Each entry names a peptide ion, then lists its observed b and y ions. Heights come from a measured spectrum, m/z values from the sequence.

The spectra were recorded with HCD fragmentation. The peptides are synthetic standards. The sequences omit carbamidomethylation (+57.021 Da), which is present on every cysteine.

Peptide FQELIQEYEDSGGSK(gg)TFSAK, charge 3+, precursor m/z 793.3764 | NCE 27
147.113 13.0 y1
218.150 10.0 y2
276.134 100.0 b2
305.182 18.0 y3
405.177 61.0 b3
441.738 4.0 y7++
452.250 17.0 y4
498.759 11.0 y9++
518.261 34.0 b4
542.275 18.0 y10++
553.298 22.0 y5
599.789 20.0 y11++
631.345 15.0 b5
664.310 12.0 y12++
745.842 23.0 y13++
759.404 7.0 b6
795.436 7.0 y6
810.363 28.0 y14++
874.392 66.0 y15++
882.468 13.0 y7
888.446 12.0 b7
930.934 62.0 y16++
939.489 21.0 y8
987.476 41.0 y17++
996.511 35.0 y9
1051.997 82.0 y18++
1083.543 31.0 y10
1198.570 39.0 y11
1327.612 23.0 y12
1490.676 20.0 y13
1619.718 11.0 y14

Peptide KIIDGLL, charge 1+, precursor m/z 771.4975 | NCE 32
242.186 15.0 b2
245.186 6.0 y2
355.270 58.0 b3
470.297 81.0 b4
527.319 31.0 b5
530.318 24.0 y5
640.403 100.0 b6

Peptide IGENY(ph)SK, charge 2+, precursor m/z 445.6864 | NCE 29
147.113 8.0 y1
171.113 9.0 b2
234.145 3.0 y2
477.174 7.0 y3
591.217 16.0 y4
720.260 8.0 y5
777.281 100.0 y6

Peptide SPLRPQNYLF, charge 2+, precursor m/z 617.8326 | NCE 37
166.086 25.0 y1
185.092 7.0 b2
279.170 12.0 y2
298.176 3.0 b3
340.198 7.0 b6++
397.219 27.0 b7++
454.277 26.0 b4
478.751 16.0 b8++
535.293 1.0 b9++
679.389 22.0 b6
793.432 100.0 b7
937.489 3.0 y7
956.495 45.0 b8
1050.573 4.0 y8
1069.579 8.0 b9